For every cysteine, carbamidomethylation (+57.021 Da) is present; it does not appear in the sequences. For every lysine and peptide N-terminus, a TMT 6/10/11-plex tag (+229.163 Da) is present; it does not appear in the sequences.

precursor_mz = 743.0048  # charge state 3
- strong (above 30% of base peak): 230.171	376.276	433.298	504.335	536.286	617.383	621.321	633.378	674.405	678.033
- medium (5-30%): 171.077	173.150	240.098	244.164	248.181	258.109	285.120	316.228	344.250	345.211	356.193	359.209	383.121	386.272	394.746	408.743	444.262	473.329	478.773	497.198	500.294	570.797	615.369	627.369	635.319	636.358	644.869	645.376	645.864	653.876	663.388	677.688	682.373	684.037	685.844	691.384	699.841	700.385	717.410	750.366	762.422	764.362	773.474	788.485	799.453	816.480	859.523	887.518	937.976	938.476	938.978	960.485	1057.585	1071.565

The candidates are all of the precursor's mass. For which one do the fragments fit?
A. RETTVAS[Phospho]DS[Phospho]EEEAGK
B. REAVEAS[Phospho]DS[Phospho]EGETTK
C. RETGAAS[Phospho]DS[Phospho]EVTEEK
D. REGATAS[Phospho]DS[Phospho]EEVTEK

Candidate A. Looking at matched b and y ions, we get 12 for A, 2 for B, 2 for C and 2 for D.

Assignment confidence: 0.99
Identified fragments: 230.171: tag ion, 240.098: EAG-H2O internal, 258.109: EAG internal, 359.209: b4++, 376.276: y1, 386.272: b1, 408.743: b5++, 433.298: y2, 444.262: b6++, 478.773: b7-H3PO4++, 504.335: y3, 536.286: b8-H3PO4++, 615.369: y4-H2O, 633.378: y4, 700.385: b4-NH3, 717.410: b4, 762.422: y5, 788.485: a5, 799.453: b5-NH3, 816.480: b5, 859.523: a6, 887.518: b6, 960.485: y7-H3PO4, 1071.565: b8-H3PO4